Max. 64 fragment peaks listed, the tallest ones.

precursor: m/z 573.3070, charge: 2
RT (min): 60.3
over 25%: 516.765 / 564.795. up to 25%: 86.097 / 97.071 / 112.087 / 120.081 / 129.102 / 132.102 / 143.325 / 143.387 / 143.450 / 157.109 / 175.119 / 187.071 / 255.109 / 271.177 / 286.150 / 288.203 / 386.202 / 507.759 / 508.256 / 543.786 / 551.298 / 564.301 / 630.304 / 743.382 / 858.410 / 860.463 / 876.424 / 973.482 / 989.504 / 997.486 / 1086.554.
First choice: REWTGIDRL
ID confidence: 99%
Other contenders: none in contention
PTMs: none
Calculated monoisotopic mass: 1144.5989 Da
Precursor error: +0.5 ppm
Cleavages seen: 6 of 8
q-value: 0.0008
Protein: Ribosomal RNA processing protein 1 homolog A (RRP1, P56182)
Marked peaks: 564.795 = precursor-NH3²⁺; 288.203 = y(2); 858.410 = b(7); 508.256 = b(8)²⁺+i; 86.097 = L/I immonium; 507.759 = b(8)²⁺; 564.301 = precursor-H2O²⁺; 860.463 = y(7); 743.382 = b(6); 989.504 = y(8); 132.102 = y(1); 286.150 = b(2); 112.087 = R-NH3 immonium; 271.177 = y(2)-NH3; 997.486 = b(8)-NH3; 630.304 = b(5); 386.202 = y(3)-NH3

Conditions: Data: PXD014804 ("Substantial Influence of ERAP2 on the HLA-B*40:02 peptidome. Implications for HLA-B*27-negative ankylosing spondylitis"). The specimen is from Homo sapiens. Sample details: strain: HMy2.C1R transfected with HLA-B*40:02; material: B lymphoblastoid cells; extract: HLA class I-bound peptides (W6/32 immunoaffinity, acid elution). There was no protease digestion in this experiment. The mass spectrometer used was Q Exactive, with HCD as the fragmentation method.